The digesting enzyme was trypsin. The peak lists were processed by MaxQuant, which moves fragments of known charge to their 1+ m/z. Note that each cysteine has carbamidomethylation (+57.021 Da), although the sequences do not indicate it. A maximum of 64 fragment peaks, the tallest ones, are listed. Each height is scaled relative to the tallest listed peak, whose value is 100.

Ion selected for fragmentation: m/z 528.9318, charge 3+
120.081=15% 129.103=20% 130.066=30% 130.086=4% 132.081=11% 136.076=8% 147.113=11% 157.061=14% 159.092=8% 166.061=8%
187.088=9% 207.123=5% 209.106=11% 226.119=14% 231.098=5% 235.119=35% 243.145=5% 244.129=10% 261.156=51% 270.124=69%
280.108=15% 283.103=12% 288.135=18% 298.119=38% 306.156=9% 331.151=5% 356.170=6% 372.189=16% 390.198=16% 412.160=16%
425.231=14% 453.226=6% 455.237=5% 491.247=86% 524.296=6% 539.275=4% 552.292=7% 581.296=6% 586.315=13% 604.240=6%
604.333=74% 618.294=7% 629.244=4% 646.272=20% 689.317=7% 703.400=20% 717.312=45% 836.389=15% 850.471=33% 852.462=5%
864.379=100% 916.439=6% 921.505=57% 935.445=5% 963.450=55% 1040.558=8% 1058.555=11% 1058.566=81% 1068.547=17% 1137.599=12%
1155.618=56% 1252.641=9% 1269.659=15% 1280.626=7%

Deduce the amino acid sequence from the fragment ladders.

Precursor (3+) at m/z 528.9318: neutral mass 1583.774 Da.

The y ions, taken from the C-terminus, build up from water plus a proton (19.018):
y1 147.113: +128.095 = K
y2 261.156: +114.043 = N
y3 390.198: +129.042 = E
y4 491.247: +101.049 = T
y5 604.333: +113.086 = L/I
y6 703.400: +99.067 = V
y7 850.471: +147.071 = F
y8 921.505: +71.034 = A
y9 1058.566: +137.061 = H
y10 1155.618: +97.052 = P
y11 1269.659: +114.041 = N
Final y -> MH+: 315.12 = possibly E + W

What the steps support is [gap 315.12]NPHAFVLTENK; they leave the rest open. L stands for leucine or isoleucine, which have the same mass.

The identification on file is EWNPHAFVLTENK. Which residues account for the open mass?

The gap of 315.12 is EW, calculated 315.122.
Calculated mass 1583.773 Da; observed 1583.774 Da.

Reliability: 99%
Assignments:
| m/z | ion |
|---|---|
| 120.081 | imm(F) |
| 129.103 | y1-H2O |
| 130.086 | y1-NH3 |
| 147.113 | y1 |
| 159.092 | imm(W) |
| 187.088 | y3-NH3++ |
| 207.123 | internal PH-CO |
| 209.106 | internal HA |
| 231.098 | internal TE |
| 235.119 | internal PH |
| 243.145 | y2-H2O |
| 244.129 | y2-NH3 |
| 261.156 | y2 |
| 288.135 | a2 |
| 298.119 | b2-H2O |
| 306.156 | internal PHA |
| 356.170 | internal HAF |
| 372.189 | y3-H2O |
| 390.198 | y3 |
| 412.160 | b3-H2O |
| 453.226 | internal PHAF |
| 455.237 | internal HAFV |
| 491.247 | y4 |
| 552.292 | internal PHAFV |
| 586.315 | y5-H2O |
| 604.333 | y5 |
| 646.272 | b5-H2O |
| 703.400 | y6 |
| 717.312 | b6-H2O |
| 850.471 | y7 |
| 864.379 | b7-H2O |
| 921.505 | y8 |
| 963.450 | b8-H2O |
| 1040.558 | y9-H2O |
| 1058.566 | y9 |
| 1137.599 | y10-H2O |
| 1155.618 | y10 |
| 1252.641 | y11-NH3 |
| 1269.659 | y11 |